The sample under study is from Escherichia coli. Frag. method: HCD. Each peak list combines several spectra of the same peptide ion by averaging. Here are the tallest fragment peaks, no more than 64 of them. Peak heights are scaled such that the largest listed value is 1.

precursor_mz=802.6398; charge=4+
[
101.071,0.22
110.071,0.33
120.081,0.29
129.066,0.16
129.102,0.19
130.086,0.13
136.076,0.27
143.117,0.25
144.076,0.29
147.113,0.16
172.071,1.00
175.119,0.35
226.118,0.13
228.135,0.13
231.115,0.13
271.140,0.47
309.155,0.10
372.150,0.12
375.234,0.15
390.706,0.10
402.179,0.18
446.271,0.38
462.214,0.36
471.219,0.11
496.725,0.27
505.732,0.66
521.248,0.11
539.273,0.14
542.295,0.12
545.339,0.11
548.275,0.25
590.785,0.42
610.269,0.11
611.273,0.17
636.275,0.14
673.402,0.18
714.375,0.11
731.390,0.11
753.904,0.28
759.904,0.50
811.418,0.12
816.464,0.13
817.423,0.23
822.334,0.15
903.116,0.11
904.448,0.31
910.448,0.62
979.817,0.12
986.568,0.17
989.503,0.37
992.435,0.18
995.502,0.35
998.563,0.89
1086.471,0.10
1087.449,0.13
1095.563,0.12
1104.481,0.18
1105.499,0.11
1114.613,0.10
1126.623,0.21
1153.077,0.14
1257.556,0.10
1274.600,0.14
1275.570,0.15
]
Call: QVM[Carboxy]VYTHDSIGLGEDGPTHQPVEQVASLR - very high
Modifications: carboxylation on M3; Protein: Transketolase 1 (tktA, P27302); Position in protein: 455-483; Stretches of unproven order: Q1-V2, M3-H7, S9-I10, G13-E14, P17-H19, P21-E23, S27-L28
Matched peaks: 175.119 y1 +R, 375.234 y3 +SL, 446.271 y4 +A, 545.339 y5 +V, 673.402 y6 +Q, 998.563 y9 +PVE, 1126.623 y10 +Q, 731.390 y13(2+) +PTH, 759.904 y14(2+) +G, 817.423 y15(2+) +D, 910.448 y17(2+) +GE, 995.502 y19(2+) +GL, 1095.563 y21(2+) +SI, 1153.077 y22(2+) +D, 228.135 b2 +QV, 1275.570 b11, 1087.449 b9-H2O, 1257.556 b11-H2O, 101.071 a1, 402.179 int YTH, 110.071 immonium H, 136.076 immonium Y